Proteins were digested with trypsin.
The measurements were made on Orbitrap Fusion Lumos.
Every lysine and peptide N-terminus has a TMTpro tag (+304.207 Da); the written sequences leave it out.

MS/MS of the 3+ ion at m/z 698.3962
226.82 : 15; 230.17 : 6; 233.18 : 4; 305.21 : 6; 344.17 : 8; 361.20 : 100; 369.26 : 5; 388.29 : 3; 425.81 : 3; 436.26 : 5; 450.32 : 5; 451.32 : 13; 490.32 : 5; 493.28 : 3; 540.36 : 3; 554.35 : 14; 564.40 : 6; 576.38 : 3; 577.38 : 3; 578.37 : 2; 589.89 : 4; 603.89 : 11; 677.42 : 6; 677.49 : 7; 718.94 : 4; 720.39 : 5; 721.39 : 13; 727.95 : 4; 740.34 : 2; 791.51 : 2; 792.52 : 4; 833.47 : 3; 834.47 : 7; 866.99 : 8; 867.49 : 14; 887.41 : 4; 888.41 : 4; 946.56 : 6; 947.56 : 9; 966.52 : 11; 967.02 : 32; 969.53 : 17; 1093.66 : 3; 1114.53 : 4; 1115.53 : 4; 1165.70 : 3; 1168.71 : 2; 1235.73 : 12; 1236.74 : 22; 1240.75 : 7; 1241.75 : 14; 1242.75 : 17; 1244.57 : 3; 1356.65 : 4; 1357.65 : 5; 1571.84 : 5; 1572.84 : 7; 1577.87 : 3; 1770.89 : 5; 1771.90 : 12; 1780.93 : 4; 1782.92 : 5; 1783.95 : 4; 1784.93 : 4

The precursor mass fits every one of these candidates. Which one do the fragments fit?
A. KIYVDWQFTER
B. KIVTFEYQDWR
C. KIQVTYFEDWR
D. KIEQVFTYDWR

Option D. The number of matched b and y ions is 3 for A, 5 for B, 7 for C and 13 for D.

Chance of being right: 99%
Explained peaks: y2 +WR at 361.20; y5 +TYD at 740.34; y6 +F at 887.41; y8 +QV at 1114.53; y10 +IE at 1356.65; b1²⁺ +K at 369.26; b2²⁺ +I at 425.81; b3²⁺ +E at 490.32; b4²⁺ +Q at 554.35; b5²⁺ +V at 603.89; b6²⁺ +F at 677.42; b7²⁺ +T at 727.95; b9²⁺ +YD at 866.99; y2-NH3 at 344.17; b7-H2O²⁺ at 718.94; tag ion at 305.21; b9²⁺ 13C at 867.49; y6 13C at 888.41; y8 13C at 1115.53; y10 13C at 1357.65